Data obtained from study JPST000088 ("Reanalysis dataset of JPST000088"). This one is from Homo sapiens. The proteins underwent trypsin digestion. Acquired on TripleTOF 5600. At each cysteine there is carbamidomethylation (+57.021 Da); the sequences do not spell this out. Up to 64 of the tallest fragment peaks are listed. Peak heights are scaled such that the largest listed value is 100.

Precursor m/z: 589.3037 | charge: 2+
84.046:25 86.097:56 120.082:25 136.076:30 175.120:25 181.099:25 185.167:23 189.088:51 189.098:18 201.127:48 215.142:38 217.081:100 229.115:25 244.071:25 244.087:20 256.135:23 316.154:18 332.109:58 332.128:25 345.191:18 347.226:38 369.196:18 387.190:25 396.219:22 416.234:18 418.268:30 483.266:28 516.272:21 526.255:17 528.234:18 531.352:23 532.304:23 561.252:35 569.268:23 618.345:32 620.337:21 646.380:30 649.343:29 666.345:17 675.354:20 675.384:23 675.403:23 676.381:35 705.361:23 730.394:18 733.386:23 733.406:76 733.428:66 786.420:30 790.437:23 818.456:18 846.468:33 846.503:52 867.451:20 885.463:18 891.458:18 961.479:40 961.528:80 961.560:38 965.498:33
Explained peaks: 347.226: y3 | 418.268: y4 | 531.352: y5 | 646.380: y6 | 733.406: y7 | 846.503: y8 | 961.528: y9 | 217.081: b2 | 332.109: b3 | 189.088: a2 | 316.154: int DLS | 387.190: int SDIA | 86.097: L/I immonium
Peptide candidates:
- SEDLSDIASLK - 0.99
Modified residues: none
Monoisotopic mass: 1176.5874 Da
Precursor error: +4.6 ppm
Intensity explained: 34%
Protein: Ganglioside-induced differentiation-associated protein 2 (GDAP2, Q9NXN4)
Position in protein: 328-338
Neutral mass: 1176.593 Da
Stretches of unproven order: S1-E2, S9-K11